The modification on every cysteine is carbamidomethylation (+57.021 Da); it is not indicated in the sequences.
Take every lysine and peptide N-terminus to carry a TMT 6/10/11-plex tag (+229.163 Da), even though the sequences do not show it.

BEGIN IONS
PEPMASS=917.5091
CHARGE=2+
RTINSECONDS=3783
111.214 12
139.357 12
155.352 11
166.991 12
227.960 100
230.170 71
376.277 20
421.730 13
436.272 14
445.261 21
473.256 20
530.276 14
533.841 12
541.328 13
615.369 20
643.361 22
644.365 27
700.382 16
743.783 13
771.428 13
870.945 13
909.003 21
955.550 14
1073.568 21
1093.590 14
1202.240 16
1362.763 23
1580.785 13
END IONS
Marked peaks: 230.170 -> whole tag, 644.365 -> y9-17^2, 643.361 -> b4, 909.003 -> parent-17^2, 445.261 -> a2, 1073.568 -> b8, 473.256 -> b2, 615.369 -> a4, 376.277 -> y1, 530.276 -> b3
Assignment: NEGLVTTEWQAK
Probability correct: 90%
Calculated mass: 1833.0038 Da
Mass error: -0.1 ppm
Share of listed intensity explained: 43%
Bond coverage: 5 of 11
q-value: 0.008
Protein match: Tiggrin (Tig, Q9VMD9)
Taxon: Drosophila melanogaster
Neutral mass: 1833.004 Da
Order not shown by the fragments: N1-E2, V5-E8, W9-A11

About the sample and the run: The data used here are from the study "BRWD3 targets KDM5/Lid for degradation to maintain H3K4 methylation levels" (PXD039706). Taxon: Drosophila melanogaster. Digestion enzyme: trypsin. Instrument: Orbitrap Fusion, HCD.